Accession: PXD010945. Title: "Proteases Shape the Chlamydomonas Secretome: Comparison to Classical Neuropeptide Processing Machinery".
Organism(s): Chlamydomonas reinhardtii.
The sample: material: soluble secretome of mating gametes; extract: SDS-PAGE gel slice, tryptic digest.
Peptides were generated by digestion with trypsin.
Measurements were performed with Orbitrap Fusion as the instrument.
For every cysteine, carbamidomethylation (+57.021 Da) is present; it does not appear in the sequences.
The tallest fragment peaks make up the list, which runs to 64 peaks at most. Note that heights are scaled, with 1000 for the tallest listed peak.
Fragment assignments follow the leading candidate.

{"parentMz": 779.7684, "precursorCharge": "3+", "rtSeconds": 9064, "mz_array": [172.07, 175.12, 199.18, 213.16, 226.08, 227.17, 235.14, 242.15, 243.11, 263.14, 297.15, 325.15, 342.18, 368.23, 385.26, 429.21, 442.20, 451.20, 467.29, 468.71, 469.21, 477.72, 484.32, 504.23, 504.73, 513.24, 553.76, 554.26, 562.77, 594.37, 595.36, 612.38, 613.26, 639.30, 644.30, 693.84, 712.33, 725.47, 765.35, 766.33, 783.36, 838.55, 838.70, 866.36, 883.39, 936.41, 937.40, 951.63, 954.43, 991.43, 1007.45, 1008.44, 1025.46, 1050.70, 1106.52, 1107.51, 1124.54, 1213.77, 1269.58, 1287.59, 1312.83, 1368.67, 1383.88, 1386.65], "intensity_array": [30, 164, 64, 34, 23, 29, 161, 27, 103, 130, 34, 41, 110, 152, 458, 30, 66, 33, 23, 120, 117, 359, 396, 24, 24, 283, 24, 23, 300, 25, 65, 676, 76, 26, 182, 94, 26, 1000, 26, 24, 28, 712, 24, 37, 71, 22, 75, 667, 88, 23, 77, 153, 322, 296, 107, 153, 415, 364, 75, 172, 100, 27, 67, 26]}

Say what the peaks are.
725.47 y6, 838.55 y7, 612.38 y5, 951.63 y8, 385.26 y3, 1124.54 b12, 484.32 y4, 1213.77 y10, 1025.46 b11, 1050.70 y9, 1287.59 b13, 175.12 y1, 235.14 int(VY-CO), 1107.51 b12-NH3, 1008.44 b11-NH3, 368.23 y3-NH3, 263.14 int(VY), 469.21 b5-NH3, 342.18 b3, 1106.52 b12-H2O, 243.11 b2, 1312.83 y11, 954.43 b10, 1007.45 b11-H2O, 1269.58 b13-H2O, 937.40 b10-NH3, 883.39 b9, 1383.88 y12, 595.36 y5-NH3, 199.18 int(LL-CO), 325.15 b3-NH3, 866.36 b9-NH3, 213.16 int(VL), 429.21 b4, 172.07 int(GN), 227.17 int(LL), 1368.67 b14-H2O, 242.15 int(LQ), 712.33 b7, 1386.65 b14, 226.08 b2-NH3, 467.29 y4-NH3, 936.41 b10-H2O

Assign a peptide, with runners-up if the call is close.
QNVSGPEGNAAVYVLLLQVPLR
Posterior probability: 0.99
Other contenders: none found

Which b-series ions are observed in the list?
b2, b3, b4, b7, b9, b10, b11, b12, b13 and b14.

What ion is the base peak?
That's y6 at m/z 725.47, in other words the last 6 residues (LQVPLR), charge 1+.